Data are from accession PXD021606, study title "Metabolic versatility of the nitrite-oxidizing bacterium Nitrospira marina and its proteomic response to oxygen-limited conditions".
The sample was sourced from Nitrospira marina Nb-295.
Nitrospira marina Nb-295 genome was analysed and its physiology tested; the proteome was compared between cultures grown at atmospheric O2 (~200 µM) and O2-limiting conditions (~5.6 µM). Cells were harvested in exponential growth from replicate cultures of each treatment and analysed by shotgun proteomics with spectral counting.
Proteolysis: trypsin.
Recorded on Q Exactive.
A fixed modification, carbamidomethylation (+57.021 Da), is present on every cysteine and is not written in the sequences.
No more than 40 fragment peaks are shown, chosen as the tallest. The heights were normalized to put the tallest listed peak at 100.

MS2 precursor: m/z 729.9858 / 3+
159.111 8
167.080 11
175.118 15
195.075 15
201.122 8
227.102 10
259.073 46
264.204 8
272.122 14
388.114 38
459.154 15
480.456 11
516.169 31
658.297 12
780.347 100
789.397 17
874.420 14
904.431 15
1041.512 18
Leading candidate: (-17.03)-QM(+15.99)EAGLPEEYHDEKELDR
Estimated confidence: confident, 99%
Runners-up: none in contention
PTMs: cyclisation to pyroglutamate on the N-terminus and oxidation on M2; Formula: C92H138N24O36S; Mass error: -3.2 ppm; Share of listed intensity explained: 78%; Bonds covered: 8 of 17; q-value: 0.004; Observed mass: 2186.936 Da; Residues the ladder does not order: Q1-M2, P7-H11, E13-D17
Labelled peaks: 175.118 -> y1 +R; 789.397 -> y6; 904.431 -> y7 +D; 780.347 -> y12^2; 259.073 -> b2 +(-17.03)-QM(+15.99); 388.114 -> b3 +E; 459.154 -> b4 +A; 516.169 -> b5 +G; 658.297 -> y10-18^2; 195.075 -> b2-64; 227.102 -> internal-PE